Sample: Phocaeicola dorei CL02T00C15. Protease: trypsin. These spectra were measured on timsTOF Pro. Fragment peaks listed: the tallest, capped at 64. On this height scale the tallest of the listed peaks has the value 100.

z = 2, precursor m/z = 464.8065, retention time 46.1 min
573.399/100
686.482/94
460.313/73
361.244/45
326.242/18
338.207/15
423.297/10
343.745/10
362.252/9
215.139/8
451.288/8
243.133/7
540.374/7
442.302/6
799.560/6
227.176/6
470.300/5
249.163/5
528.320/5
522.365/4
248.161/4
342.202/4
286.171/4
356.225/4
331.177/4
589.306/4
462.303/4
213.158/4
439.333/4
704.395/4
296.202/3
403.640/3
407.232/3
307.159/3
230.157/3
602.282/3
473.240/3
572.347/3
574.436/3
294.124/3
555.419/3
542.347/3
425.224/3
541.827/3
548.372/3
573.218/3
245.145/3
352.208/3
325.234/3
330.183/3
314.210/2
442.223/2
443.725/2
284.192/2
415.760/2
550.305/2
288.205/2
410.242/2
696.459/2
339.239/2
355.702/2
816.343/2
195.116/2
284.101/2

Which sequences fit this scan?
EILLVLTK
Confidence: 99%

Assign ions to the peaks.
213.158 -> int LV, 215.139 -> a2, 227.176 -> int IL, 243.133 -> b2, 248.161 -> y2, 314.210 -> int VLT, 326.242 -> int LLV, 338.207 -> b3-H2O, 343.745 -> y6^2, 361.244 -> y3, 442.302 -> y4-H2O, 451.288 -> b4-H2O, 460.313 -> y4, 573.399 -> y5, 686.482 -> y6, 799.560 -> y7

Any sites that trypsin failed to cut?
None were missed.